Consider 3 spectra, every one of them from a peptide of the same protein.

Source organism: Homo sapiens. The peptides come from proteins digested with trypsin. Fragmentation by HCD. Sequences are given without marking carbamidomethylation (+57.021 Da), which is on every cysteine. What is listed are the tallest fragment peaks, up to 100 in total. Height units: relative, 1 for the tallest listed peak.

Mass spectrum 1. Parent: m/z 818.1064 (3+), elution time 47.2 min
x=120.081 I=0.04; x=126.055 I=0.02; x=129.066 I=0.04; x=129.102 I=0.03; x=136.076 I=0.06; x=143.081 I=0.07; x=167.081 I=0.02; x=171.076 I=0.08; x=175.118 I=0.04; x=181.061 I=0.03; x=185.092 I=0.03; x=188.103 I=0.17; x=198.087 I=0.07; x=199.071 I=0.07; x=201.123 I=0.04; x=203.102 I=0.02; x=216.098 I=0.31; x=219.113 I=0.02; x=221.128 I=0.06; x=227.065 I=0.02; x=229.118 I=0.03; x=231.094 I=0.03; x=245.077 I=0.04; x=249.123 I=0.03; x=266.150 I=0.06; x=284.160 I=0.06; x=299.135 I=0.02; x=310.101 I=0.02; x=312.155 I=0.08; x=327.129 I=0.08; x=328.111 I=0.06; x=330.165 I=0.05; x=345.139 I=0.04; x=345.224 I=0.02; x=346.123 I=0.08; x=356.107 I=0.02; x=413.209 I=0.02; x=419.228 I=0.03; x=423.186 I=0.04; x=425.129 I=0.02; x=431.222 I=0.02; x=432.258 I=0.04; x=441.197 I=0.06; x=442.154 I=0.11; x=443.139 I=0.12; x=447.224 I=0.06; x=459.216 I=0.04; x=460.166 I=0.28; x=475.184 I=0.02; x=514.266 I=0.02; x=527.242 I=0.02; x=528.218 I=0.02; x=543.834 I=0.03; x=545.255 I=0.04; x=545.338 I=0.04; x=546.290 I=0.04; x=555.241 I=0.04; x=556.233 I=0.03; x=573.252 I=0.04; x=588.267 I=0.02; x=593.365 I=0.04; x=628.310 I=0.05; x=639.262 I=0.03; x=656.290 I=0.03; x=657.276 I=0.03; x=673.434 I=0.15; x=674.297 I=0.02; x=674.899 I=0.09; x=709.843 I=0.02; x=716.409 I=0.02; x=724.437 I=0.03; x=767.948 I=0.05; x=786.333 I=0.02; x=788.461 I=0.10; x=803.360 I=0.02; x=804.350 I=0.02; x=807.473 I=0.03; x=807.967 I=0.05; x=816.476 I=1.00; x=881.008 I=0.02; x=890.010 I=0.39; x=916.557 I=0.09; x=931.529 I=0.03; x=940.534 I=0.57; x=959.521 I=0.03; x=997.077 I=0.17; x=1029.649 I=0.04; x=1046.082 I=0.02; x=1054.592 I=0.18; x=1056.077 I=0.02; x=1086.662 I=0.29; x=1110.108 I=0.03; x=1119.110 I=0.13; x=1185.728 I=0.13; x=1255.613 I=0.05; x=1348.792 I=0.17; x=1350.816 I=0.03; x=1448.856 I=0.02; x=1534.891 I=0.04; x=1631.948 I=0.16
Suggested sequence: NTEDITFPSVYVGLKDKLSGIR
Certainty: confident
Also possible: none
Peak labels:
- imm F, 120.081
- imm Y, 136.076
- int PS-H2O, 167.081
- y1, 175.118
- int PS, 185.092
- a2, 188.103
- b2-H2O, 198.087
- b2-NH3, 199.071
- int LS, 201.123
- b2, 216.098
- int TF-CO, 221.128
- int ED-H2O, 227.065
- int DI, 229.118
- int ED, 245.077
- int TF, 249.123
- int PSV-H2O, 266.150
- int PSV, 284.160
- int DIT-H2O, 312.155
- b3-H2O, 327.129
- b3-NH3, 328.111
- int DIT, 330.165
- b3, 345.139
- y3, 345.224
- int TED, 346.123
- int VYVG, 419.228
- y4, 432.258
- b4-H2O, 442.154
- b4-NH3, 443.139
- int PSVY, 447.224
- b4, 460.166
- y10^2, 543.834
- a5, 545.255
- y5, 545.338
- int PSVYV, 546.290
- b5-H2O, 555.241
- b5, 573.252
- y11^2, 593.365
- b6-H2O, 656.290
- b6-NH3, 657.276
- y6, 673.434
- b6, 674.297
- y12^2, 674.899
- y13^2, 724.437
- y14^2, 767.948
- y7, 788.461
- b7-H2O, 803.360
- y15-H2O^2, 807.473
- y15-NH3^2, 807.967
- y15^2, 816.476
- y16-H2O^2, 881.008
- y16^2, 890.010
- y8, 916.557
- y17-H2O^2, 931.529
- y17^2, 940.534
- y18^2, 997.077
- y9, 1029.649
- y19-NH3^2, 1046.082
- y19^2, 1054.592
- y10, 1086.662
- y20-H2O^2, 1110.108
- y20^2, 1119.110
- y11, 1185.728
- y12, 1348.792
- y14, 1534.891
- y15, 1631.948

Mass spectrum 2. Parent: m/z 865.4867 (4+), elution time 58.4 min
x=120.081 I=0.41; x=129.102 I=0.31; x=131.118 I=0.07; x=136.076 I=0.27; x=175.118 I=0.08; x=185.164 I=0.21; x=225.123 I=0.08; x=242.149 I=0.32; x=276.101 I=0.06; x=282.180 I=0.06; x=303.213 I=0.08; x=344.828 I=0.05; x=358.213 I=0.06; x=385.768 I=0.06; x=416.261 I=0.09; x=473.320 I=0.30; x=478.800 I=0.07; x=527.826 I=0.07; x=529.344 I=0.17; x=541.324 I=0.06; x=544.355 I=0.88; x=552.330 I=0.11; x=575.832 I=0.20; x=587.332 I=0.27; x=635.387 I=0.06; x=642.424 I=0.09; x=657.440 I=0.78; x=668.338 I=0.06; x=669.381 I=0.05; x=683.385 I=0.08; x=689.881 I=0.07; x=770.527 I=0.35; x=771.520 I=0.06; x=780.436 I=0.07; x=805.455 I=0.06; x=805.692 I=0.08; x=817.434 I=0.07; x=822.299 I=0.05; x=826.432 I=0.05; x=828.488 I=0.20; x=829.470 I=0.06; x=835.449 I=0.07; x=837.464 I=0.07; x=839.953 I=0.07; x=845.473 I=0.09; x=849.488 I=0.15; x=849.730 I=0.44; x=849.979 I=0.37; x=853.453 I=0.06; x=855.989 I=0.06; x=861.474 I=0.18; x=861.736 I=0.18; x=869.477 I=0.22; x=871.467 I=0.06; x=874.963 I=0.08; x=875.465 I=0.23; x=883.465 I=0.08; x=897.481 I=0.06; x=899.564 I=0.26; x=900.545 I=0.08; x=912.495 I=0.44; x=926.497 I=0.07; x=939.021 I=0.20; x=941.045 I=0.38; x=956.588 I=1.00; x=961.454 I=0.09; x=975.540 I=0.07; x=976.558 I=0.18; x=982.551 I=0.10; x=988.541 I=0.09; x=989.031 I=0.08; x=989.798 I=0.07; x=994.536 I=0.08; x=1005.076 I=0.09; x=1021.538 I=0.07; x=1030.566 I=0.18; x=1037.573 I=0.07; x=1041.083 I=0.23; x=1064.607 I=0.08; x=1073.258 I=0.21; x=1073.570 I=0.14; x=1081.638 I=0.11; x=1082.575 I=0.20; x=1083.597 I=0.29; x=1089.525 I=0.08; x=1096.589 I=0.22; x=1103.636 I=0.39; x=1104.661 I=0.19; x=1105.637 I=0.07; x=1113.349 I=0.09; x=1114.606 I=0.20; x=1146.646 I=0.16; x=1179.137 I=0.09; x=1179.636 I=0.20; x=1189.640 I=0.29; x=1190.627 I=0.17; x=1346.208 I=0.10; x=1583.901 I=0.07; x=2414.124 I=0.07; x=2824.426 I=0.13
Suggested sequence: LQANQKSVLVSVSEVKAVAEM[Oxidation]QFGELLAAVRK
Certainty: fairly confident
Also possible: none
Peak labels:
- imm F, 120.081
- y1-H2O, 129.102
- b2-NH3, 225.123
- b2, 242.149
- int M[Oxidation]Q, 276.101
- y2, 303.213
- y7^2, 385.768
- y4, 473.320
- y9^2, 478.800
- b10^2, 541.324
- y5, 544.355
- y10^2, 552.330
- b11-H2O^2, 575.832
- y6, 657.440
- b13-NH3^2, 669.381
- b6, 683.385
- y12^2, 689.881
- y7, 770.527
- b16^2, 855.989
- b8, 869.477
- y16^2, 874.963
- y8, 899.564
- y17^2, 939.021
- b18^2, 941.045
- y9, 956.588
- b19^2, 976.558
- b9, 982.551
- y18^2, 988.541
- b20^2, 1041.083
- b10-NH3, 1064.607
- y30^3, 1073.258
- b10, 1081.638
- y20^2, 1096.589
- y10, 1103.636
- b21^2, 1114.606
- y22^2, 1189.640

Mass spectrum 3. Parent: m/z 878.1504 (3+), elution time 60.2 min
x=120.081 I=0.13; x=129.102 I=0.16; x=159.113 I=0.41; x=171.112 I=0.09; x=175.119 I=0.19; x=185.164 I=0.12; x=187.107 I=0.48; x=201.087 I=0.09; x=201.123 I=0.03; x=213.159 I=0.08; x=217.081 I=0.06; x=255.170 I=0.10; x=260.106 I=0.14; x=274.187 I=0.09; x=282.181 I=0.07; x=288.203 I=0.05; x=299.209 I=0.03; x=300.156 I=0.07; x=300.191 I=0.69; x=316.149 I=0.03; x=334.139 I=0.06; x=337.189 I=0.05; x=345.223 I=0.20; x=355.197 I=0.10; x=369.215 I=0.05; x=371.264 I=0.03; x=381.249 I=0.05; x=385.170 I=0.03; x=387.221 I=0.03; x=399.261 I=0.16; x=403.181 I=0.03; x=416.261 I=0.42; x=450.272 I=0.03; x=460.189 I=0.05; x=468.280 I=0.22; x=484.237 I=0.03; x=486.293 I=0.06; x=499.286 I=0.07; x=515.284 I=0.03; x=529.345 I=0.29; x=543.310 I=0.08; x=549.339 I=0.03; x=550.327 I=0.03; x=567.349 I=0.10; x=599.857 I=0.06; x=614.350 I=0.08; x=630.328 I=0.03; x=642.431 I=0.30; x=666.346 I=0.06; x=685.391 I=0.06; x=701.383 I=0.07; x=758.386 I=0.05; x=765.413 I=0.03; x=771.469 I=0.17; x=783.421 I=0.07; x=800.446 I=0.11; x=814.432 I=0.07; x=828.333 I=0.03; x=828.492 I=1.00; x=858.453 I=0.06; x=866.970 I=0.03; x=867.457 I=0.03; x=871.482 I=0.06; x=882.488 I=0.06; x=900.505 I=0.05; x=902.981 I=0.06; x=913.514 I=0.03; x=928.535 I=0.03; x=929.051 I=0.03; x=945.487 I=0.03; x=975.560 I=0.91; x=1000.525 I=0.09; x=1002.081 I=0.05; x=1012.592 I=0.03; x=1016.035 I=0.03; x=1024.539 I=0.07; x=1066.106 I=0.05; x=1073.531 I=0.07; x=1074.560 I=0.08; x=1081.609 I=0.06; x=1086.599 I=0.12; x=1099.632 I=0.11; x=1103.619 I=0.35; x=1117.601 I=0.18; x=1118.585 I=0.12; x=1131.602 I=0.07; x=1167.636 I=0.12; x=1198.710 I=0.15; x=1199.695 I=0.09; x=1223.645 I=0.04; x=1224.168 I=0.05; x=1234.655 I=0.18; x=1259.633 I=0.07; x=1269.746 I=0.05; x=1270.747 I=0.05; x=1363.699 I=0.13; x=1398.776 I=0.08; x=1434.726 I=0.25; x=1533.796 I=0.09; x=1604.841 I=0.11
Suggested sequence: SVLVSVSEVKAVAEMQFGELLAAVR
Certainty: confident
Also possible: none
Peak labels:
- imm F, 120.081
- a2, 159.113
- int AV, 171.112
- y1, 175.119
- int VL-CO, 185.164
- b2, 187.107
- int AE, 201.087
- int VL, 213.159
- int SE, 217.081
- int MQ, 260.106
- y2, 274.187
- b3-H2O, 282.181
- int VKA, 299.209
- int VAE, 300.156
- b3, 300.191
- int VSE, 316.149
- int FGE, 334.139
- y3, 345.223
- a4, 371.264
- b4-H2O, 381.249
- b4, 399.261
- int SVSE, 403.181
- y4, 416.261
- int AEMQ, 460.189
- b5-H2O, 468.280
- b5, 486.293
- y5, 529.345
- y10-H2O^2, 543.310
- b11^2, 550.327
- b6-H2O, 567.349
- b12^2, 599.857
- y6, 642.431
- b15^2, 765.413
- y7, 771.469
- b8-H2O, 783.421
- y8, 828.492
- y16-NH3^2, 858.453
- y16^2, 866.970
- b9-H2O, 882.488
- b9, 900.505
- b17^2, 902.981
- y9, 975.560
- y19-NH3^2, 1016.035
- y19^2, 1024.539
- b11-H2O, 1081.609
- y10-NH3, 1086.599
- b11, 1099.632
- y10, 1103.619
- y21^2, 1117.601
- b12, 1198.710
- y11, 1234.655
- b13, 1269.746
- b13 iso1, 1270.747
- y12, 1363.699
- b14, 1398.776
- y13, 1434.726
- y14, 1533.796
- y15, 1604.841

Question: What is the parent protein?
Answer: Tripartite motif-containing protein 16 (TRIM16, O95361).

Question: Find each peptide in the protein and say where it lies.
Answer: LQANQKSVLVSVSEVKAVAEMQFGELLAAVRK (197-228), SVLVSVSEVKAVAEMQFGELLAAVR (203-227), NTEDITFPSVYVGLKDKLSGIR (290-311).

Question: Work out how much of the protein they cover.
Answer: 54 of 564 residues, which is 10%.